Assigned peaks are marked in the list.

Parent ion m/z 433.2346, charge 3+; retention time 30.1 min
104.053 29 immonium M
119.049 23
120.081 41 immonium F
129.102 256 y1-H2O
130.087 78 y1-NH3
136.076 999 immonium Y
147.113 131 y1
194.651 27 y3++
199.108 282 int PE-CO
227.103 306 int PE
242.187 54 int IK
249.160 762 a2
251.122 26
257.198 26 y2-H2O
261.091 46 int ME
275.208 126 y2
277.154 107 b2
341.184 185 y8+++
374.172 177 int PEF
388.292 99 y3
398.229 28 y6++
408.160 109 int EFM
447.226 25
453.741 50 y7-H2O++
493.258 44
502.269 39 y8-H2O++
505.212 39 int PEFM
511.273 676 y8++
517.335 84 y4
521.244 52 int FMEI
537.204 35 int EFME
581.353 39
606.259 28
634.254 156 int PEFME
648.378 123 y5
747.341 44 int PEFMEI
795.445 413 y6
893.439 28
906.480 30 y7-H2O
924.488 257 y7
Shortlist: {"YLPEFMEIKK": "99%"}
Mods: none; Molecular formula: C62H96N12O16S; Theoretical neutral mass: 1296.6788 Da; Cleavages seen: 8 of 9; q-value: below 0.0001; From protein: Uroporphyrinogen decarboxylase (hemE, F0R9P1); Protein positions: 30-39; Organism: Cellulophaga lytica; Observed mass: 1296.682 Da

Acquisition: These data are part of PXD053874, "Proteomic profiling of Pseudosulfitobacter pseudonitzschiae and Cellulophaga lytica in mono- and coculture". The study's record names Cellulophaga lytica and Pseudosulfitobacter pseudonitzschiae. Conditions of this sample: material: cells from agar colonies; medium: RMAR agar (1.2% agar). Digested with trypsin. Note that the data were acquired on Orbitrap Exploris 480 with HCD fragmentation.